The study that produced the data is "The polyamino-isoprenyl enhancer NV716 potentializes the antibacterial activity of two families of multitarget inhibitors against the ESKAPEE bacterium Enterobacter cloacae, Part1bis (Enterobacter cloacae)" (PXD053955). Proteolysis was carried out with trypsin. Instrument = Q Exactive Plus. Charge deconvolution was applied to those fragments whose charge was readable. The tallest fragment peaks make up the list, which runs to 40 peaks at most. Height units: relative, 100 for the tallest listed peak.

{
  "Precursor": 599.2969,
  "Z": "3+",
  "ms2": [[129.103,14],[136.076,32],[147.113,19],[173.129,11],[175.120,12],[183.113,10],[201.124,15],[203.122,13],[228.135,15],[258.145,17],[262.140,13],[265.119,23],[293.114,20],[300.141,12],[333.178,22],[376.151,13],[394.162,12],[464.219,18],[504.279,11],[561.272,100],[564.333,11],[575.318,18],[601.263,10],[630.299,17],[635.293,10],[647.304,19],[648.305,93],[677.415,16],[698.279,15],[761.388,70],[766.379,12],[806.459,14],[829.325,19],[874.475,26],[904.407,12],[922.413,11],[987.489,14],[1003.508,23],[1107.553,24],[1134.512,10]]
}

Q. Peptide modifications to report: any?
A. No, there is none to report.

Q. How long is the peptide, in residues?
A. 16 residues long.

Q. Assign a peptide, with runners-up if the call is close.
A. YETVTAQELLSPMADK [near certain, 99%]

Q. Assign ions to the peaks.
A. y_1 (147.113), y_2 (262.140), y_3 (333.178), y_4 (464.219), y_5 (561.272), y_6 (648.305), y_7 (761.388), y_8 (874.475), y_9 (1003.508), b_2 (293.114), b_3 (394.162), b_8 (922.413), y_1-H2O (129.103), y_6-H2O (630.299), b_3-H2O (376.151), b_6-H2O (647.304), b_8-H2O (904.407), a_2 (265.119), internal TV-CO (173.129), internal TV-H2O (183.113), internal TV (201.124), internal PMA (300.141), immonium Y (136.076)

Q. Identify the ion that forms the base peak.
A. At m/z 561.272: y_5, corresponding to the last 5 residues (PMADK), charge 1+.

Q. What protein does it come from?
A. nitrate reductase (quinone) (narG, A0A0M7FS74), residues 621 to 636 (not unique: other genes encoding it, 8).

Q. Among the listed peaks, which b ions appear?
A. b2, b3 and b8.

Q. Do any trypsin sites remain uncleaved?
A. Zero.